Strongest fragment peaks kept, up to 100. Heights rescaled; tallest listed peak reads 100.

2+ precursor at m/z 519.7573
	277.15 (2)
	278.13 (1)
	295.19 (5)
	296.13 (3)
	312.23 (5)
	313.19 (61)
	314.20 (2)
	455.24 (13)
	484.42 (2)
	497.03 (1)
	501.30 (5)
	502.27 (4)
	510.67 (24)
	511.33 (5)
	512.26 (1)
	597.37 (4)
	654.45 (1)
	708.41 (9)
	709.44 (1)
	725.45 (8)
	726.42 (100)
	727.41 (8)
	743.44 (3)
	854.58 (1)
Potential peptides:
1. ER[Label:13C(6)15N(4)]SEVDQR[Label:13C(6)15N(4)], probability 0.99
Modifications: a heavy SILAC label on R2 and a heavy SILAC label on R8 | Calculated monoisotopic mass: 1037.5005 Da | Precursor error: -0.4 ppm | Backbone bonds with an ion: 3 of 7 | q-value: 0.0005 | Protein match: HTH-type transcriptional regulator MgrA (mgrA, P0C1S0) | Location: 85-92 | Observed mass: 1037.500 Da | Residues whose order the peaks leave open: S3-D6, Q7-R8
Interpreted peaks:
295.19: y2-H2O
313.19: y2
455.24: y7^2+
510.67: p-H2O^2+
708.41: b6-H2O
725.45: y6-H2O
726.42: b6
727.41: b6 13C
743.44: y6

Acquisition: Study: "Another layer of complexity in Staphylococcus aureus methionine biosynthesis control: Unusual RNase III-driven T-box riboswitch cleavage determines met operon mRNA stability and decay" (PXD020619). Material from Staphylococcus aureus subsp. aureus str. Newman was analysed. Sample details: strain: Newman; material: cells; medium: chemically defined medium without methionine; treatment: methionine addition after methionine deprivation; dose: 10 mM methionine. The peptides come from proteins digested with trypsin. Fragment masses are of low resolution, good to about 0.5 m/z.